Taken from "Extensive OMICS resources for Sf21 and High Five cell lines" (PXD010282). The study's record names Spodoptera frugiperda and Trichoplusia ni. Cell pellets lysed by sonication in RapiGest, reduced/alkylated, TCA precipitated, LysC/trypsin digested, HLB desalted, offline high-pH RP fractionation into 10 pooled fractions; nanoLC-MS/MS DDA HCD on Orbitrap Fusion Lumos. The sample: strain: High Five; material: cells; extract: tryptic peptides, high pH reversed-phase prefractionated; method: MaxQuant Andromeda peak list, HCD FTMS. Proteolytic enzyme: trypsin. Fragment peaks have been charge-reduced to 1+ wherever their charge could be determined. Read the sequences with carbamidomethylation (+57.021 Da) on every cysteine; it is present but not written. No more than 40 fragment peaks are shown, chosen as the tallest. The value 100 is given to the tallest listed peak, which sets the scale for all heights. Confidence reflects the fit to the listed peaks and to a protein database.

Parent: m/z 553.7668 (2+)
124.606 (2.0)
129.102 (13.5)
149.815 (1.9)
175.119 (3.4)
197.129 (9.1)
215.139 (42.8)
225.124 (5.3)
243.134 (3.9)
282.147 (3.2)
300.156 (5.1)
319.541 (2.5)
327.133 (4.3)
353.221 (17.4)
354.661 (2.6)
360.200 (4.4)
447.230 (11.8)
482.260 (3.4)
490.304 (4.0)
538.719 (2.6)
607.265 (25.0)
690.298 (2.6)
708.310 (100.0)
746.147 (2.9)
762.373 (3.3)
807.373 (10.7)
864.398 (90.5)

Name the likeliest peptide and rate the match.
EIGVTCSGQR
Probability correct: 0.99

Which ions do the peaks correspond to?
175.119 (y1); 360.200 (y3); 447.230 (y4); 607.265 (y5); 708.310 (y6); 354.661 (y6²⁺); 807.373 (y7); 864.398 (y8); 243.134 (b2); 300.156 (b3); 690.298 (y6-H2O); 225.124 (b2-H2O); 282.147 (b3-H2O); 482.260 (b5-H2O); 215.139 (a2)